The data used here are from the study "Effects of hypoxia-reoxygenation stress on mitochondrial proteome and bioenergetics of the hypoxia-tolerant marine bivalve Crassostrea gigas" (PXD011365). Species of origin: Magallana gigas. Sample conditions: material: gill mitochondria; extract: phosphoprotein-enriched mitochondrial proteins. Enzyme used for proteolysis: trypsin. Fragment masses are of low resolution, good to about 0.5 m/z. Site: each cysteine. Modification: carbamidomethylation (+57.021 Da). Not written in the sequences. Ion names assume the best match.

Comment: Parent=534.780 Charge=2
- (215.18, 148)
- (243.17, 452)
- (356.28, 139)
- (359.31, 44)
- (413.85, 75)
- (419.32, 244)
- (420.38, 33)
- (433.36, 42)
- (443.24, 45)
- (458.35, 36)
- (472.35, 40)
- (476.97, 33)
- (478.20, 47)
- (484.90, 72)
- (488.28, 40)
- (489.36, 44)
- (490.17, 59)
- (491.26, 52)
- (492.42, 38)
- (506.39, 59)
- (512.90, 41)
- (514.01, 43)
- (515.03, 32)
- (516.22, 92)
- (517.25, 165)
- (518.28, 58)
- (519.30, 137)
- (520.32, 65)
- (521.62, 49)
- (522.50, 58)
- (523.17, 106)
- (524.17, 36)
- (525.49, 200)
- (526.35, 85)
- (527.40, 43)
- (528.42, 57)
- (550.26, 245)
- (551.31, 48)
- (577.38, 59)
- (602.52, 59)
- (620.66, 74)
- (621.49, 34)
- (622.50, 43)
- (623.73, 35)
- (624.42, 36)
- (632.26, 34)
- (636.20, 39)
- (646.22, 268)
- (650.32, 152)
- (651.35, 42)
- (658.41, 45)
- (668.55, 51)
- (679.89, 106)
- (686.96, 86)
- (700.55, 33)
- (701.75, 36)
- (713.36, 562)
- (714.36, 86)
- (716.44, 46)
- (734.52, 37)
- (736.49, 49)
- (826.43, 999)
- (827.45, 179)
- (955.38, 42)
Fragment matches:
215.18	a2
243.17	b2
356.28	b3
419.32	y3
420.38	y3 M+1
478.20	y7^2
519.30	b4
550.26	y4
551.31	y4 M+1
632.26	b5-H2O
650.32	b5
651.35	b5 M+1
713.36	y5
714.36	y5 M+1
826.43	y6
827.45	y6 M+1
Top hit: IEIYMPFR (firm)
Backbone bonds with an ion: 5 of 7
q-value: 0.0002
Order taken from the database: P6-R8